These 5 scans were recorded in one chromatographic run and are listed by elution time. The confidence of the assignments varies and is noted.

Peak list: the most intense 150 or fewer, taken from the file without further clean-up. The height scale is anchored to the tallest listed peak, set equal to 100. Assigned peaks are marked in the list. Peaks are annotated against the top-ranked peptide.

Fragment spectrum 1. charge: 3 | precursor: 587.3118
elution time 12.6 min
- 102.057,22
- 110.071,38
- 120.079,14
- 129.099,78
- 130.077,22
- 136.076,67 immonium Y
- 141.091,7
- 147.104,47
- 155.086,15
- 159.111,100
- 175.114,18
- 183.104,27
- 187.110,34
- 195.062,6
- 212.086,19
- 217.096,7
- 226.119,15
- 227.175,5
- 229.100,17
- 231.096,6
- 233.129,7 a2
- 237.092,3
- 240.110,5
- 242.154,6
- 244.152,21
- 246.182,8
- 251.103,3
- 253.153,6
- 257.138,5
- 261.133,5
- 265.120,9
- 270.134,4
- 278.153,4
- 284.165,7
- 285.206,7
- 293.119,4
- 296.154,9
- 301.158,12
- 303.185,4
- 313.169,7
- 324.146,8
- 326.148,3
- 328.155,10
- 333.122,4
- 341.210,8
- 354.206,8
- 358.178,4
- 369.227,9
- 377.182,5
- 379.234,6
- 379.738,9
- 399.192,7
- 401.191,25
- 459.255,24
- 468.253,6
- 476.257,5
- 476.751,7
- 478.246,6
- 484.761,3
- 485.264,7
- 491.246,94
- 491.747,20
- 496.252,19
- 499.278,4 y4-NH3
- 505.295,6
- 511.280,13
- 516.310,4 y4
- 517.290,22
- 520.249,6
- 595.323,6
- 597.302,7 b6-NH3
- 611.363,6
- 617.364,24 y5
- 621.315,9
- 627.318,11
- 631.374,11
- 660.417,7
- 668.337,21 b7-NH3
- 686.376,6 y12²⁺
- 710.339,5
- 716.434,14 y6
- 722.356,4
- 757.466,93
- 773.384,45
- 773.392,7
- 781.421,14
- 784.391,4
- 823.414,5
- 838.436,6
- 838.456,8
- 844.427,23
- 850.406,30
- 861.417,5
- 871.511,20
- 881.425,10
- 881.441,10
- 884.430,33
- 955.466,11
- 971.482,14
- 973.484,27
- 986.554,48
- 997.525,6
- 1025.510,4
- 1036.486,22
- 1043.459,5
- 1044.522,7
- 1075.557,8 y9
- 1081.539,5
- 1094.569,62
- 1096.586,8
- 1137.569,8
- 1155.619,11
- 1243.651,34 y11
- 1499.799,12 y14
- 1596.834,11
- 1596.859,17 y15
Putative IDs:
* YPGAKPATEEVTQQLK (0.65)

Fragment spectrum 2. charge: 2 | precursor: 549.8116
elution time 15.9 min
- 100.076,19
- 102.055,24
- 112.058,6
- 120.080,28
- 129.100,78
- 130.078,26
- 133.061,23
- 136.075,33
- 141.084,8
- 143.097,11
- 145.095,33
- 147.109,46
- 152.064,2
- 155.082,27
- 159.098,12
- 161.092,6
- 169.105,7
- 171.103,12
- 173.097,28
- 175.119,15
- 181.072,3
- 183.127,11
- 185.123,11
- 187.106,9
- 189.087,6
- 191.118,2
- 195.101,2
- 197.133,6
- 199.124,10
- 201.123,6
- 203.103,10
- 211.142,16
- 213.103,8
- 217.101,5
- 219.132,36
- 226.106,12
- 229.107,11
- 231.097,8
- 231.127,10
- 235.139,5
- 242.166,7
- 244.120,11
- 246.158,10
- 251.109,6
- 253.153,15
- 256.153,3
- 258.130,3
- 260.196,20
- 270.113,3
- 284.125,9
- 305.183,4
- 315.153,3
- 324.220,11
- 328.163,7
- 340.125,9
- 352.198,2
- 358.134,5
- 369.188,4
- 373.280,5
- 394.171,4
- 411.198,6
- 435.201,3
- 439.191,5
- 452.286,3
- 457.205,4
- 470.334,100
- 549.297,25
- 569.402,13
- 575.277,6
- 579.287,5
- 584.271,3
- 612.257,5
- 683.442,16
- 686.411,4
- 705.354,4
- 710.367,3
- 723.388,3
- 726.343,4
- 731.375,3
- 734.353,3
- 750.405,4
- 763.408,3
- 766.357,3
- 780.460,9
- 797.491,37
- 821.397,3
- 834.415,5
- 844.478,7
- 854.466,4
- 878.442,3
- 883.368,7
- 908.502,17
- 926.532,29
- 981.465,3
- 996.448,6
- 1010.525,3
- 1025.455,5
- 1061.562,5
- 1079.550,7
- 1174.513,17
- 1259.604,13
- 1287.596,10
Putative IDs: no confident match

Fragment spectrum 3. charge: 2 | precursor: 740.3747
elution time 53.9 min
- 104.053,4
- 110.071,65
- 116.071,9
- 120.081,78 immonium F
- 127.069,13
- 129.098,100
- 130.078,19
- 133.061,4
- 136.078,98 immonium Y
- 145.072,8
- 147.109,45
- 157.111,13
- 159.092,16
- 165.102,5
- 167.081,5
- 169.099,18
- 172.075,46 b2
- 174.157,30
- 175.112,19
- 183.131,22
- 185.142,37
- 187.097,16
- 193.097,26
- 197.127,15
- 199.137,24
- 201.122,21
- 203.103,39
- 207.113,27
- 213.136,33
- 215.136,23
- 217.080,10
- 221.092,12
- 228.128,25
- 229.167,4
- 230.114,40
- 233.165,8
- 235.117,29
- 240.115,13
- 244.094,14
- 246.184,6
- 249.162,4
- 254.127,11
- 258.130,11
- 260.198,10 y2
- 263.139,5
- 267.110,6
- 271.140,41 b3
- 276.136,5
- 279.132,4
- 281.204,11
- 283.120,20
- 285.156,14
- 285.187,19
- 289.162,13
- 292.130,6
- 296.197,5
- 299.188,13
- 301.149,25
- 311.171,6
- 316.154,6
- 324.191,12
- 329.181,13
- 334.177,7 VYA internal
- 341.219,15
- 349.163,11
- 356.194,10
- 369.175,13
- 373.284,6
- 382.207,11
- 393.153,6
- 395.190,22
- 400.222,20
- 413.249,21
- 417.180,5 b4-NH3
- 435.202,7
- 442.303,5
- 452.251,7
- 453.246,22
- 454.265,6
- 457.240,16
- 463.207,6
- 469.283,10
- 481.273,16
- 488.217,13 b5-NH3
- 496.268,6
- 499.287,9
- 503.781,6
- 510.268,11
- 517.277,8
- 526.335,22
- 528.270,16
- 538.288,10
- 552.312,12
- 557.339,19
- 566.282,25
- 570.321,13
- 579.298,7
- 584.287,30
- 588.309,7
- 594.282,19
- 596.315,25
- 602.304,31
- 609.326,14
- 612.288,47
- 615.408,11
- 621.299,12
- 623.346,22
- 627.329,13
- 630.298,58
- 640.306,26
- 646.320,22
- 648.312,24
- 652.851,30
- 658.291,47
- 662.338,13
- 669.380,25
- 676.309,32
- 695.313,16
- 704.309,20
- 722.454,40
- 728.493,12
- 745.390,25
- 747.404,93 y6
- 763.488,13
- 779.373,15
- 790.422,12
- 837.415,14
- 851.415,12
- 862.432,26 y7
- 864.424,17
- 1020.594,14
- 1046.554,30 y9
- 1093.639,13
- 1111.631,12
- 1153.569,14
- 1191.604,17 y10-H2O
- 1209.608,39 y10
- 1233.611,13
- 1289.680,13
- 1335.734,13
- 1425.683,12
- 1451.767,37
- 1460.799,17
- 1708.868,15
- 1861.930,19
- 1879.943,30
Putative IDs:
* NGVYALDPFDQIK (0.65)

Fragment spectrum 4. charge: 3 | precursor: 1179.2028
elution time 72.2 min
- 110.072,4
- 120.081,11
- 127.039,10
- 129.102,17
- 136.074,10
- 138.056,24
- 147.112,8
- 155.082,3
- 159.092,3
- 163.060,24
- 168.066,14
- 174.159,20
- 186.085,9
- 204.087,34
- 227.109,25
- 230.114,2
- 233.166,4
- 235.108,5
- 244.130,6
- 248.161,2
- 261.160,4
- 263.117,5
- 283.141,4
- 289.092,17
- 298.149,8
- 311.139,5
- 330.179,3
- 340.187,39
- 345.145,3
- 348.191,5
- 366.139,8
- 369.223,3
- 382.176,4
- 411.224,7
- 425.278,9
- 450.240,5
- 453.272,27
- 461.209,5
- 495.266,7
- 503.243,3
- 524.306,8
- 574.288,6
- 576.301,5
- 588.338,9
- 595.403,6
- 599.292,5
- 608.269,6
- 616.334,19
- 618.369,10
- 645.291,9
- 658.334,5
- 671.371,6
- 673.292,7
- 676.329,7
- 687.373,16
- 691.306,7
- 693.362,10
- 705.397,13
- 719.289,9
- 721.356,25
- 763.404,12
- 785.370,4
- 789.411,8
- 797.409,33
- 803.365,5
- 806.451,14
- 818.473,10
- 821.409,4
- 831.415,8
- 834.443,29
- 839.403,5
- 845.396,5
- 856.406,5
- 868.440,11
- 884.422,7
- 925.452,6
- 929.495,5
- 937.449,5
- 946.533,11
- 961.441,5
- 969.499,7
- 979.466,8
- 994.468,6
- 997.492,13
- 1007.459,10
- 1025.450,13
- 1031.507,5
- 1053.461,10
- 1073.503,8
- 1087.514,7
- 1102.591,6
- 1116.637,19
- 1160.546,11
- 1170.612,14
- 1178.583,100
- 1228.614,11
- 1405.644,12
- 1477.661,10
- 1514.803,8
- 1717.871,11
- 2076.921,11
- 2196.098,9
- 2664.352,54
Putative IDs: no confident match

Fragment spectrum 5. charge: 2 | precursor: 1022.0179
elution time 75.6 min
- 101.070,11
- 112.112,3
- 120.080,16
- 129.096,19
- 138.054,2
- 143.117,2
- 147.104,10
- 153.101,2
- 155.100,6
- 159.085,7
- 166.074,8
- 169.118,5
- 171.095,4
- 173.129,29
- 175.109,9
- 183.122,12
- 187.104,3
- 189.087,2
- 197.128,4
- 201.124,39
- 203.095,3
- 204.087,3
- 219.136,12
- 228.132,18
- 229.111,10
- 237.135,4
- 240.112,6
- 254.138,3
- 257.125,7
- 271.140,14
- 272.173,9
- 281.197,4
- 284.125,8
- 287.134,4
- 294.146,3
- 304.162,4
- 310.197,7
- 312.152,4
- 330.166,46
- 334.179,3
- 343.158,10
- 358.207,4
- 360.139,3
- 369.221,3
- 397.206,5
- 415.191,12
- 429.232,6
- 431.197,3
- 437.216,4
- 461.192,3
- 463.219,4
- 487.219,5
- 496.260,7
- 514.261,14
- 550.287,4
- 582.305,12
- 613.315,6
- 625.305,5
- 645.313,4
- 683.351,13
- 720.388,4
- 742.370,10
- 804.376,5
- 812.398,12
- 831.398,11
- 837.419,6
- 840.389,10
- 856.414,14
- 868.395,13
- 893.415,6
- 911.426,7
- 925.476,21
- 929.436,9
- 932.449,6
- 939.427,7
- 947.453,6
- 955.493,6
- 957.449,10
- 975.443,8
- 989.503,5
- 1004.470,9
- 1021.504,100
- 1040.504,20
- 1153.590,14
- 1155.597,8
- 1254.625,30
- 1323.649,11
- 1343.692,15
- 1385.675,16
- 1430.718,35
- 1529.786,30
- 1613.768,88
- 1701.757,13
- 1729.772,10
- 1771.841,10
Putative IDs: unassigned
Part of the spectrum fits: TVEVPMMTLDLETPYFR [z=2] - b2 at 201.124; b3 at 330.166; b4 at 429.232; y4 at 582.305; y5 at 683.351; y6 at 812.398; y7 at 925.476; y8 at 1040.504; y9 at 1153.590; y11 at 1385.675; y13 at 1613.768

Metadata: Digested with trypsin.